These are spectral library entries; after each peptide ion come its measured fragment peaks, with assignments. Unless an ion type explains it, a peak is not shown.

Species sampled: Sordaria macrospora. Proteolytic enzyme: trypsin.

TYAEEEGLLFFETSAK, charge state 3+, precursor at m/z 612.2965
- 129.1021 (55) = y1-H2O
- 136.0757 (53) = imm(Y)
- 147.1127 (52) = y1
- 201.0871 (74) = internal AE
- 218.1501 (61) = y2
- 233.1646 (118) = internal LF-CO
- 237.1229 (307) = a2
- 241.0816 (41) = internal EE-H2O
- 259.0916 (56) = internal EE
- 261.1578 (47) = internal LF
- 265.1175 (79) = b2
- 267.1490 (112) = internal FF-CO
- 277.1189 (67) = internal FE
- 295.1445 (54) = internal FF
- 305.1812 (166) = y3
- 316.1123 (46) = internal EEG
- 330.1295 (51) = internal AEE
- 336.1546 (40) = b3
- 364.1505 (36) = internal YAE
- 406.2286 (253) = y4
- 447.1895 (49) = b4-H2O
- 465.1972 (44) = b4
- 517.2632 (68) = y5-H2O
- 535.2723 (372) = y5
- 594.2441 (49) = b5
- 664.3279 (50) = y6-H2O
- 682.3389 (880) = y6
- 762.2941 (163) = b7-H2O
- 780.3032 (153) = b7
- 811.3988 (36) = y7-H2O
- 829.4069 (999) = y7
- 865.3864 (35) = a8
- 875.3773 (112) = b8-H2O
- 893.3834 (117) = b8
- 942.4960 (365) = y8
- 1006.4718 (38) = b9
- 1112.5933 (57) = y10
Assignment confidence: 99%

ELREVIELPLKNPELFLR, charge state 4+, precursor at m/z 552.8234
- 175.1191 (83) = y1
- 183.1492 (175) = internal LP-CO
- 211.1439 (100) = internal LP
- 215.1386 (70) = a2
- 227.1029 (55) = internal PE
- 242.1857 (49) = internal LK
- 243.1321 (56) = b2
- 288.2018 (36) = y2
- 339.2404 (75) = internal PLK
- 435.2721 (185) = y3
- 453.2812 (147) = internal PLKN
- 510.2660 (48) = b4-H2O
- 528.2794 (54) = b4
- 548.3563 (293) = y4
- 599.3506 (76) = a5
- 609.3342 (146) = b5-H2O
- 627.3457 (315) = b5
- 677.3997 (59) = y5
- 712.4336 (57) = a6
- 722.4157 (84) = b6-H2O
- 740.4295 (285) = b6
- 774.4518 (742) = y6
- 841.4791 (136) = a7
- 851.4634 (134) = b7-H2O
- 869.4725 (999) = b7
- 871.4684 (85) = y7-NH3
- 888.4940 (560) = y7
- 982.5591 (150) = b8
- 1016.5818 (352) = y8
- 1129.6716 (49) = y9
- 1226.7228 (300) = y10
Assignment confidence: 99%